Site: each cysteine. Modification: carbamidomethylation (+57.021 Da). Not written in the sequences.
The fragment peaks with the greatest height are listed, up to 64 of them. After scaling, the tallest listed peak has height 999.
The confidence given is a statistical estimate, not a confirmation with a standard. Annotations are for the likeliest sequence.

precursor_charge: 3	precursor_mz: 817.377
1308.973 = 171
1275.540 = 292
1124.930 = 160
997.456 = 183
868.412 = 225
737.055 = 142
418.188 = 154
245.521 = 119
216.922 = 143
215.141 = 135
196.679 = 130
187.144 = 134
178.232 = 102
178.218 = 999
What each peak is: 868.412 -> y7 | 997.456 -> y8 +E | 1275.540 -> y10 +DY
What it could be:
* NK(gg)VDSMVSTVDYEDYQSVTR, probability 60%
Neutral mass: 2449.109 Da

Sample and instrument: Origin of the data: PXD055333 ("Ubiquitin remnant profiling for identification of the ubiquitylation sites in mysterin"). organism=Homo sapiens. Sample conditions: strain: HEK293T; material: cells; extract: K-ε-GG ubiquitin remnant peptide enrichment. Proteins were cut into peptides with trypsin. Spectra were recorded on Orbitrap Fusion Lumos using HCD fragmentation.